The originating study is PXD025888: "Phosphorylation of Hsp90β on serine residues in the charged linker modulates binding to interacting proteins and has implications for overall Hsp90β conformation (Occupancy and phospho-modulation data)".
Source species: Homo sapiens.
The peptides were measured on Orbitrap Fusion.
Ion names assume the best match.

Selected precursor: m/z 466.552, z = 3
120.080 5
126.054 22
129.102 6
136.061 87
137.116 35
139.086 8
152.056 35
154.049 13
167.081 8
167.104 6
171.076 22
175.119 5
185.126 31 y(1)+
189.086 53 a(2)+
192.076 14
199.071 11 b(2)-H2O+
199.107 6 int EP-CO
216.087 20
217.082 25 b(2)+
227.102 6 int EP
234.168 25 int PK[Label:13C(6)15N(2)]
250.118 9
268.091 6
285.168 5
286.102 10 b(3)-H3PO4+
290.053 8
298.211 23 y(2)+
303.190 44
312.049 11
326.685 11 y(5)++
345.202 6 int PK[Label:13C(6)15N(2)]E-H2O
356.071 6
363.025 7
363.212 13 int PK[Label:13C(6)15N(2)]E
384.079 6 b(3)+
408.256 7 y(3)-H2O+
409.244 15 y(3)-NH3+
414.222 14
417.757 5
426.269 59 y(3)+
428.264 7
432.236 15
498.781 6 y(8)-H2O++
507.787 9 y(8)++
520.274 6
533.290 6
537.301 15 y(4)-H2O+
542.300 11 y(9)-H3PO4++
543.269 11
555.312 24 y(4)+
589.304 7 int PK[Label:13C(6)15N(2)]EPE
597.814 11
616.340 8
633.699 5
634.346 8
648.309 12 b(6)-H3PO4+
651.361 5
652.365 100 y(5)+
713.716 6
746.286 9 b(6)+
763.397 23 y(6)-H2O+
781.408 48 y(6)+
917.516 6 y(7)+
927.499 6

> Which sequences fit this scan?
SES[Phospho]PK[Label:13C(6)15N(2)]EPEQLR[Label:13C(6)15N(4)]
How sure: 98%
Next best: none in contention

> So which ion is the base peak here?
m/z 652.365 is assigned as y(5)+, that is, the last 5 residues (PEQLR), charge 1+.

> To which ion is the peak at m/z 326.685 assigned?
The ion y(5)++ accounts for m/z 326.685: the last 5 residues (PEQLR), charge 2+.

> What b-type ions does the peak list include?
b2, b3 and b6.

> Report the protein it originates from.
Heterogeneous nuclear ribonucleoprotein A1 (HNRNPA1, P09651), residues 4 to 14; it is shared, with other genes numbering 1.